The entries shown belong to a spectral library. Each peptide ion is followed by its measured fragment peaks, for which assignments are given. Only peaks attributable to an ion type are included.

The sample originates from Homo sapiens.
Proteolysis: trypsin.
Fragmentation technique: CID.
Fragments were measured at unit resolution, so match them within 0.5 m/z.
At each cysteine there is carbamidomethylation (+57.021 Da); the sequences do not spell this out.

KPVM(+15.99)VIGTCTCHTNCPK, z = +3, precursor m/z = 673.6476
454.33   7 (b4-18)
589.44   8 (y9^2)
598.69   7 (y15^3)
619.40   17 (y5)
656.40   100 (a6)
725.12   12 (y12^2)
756.42   11 (y6)
774.66   7 (y13^2)
848.19   17 (y14^2)
897.57   10 (y15^2)
946.21   18 (y16^2)
P(correct): 99%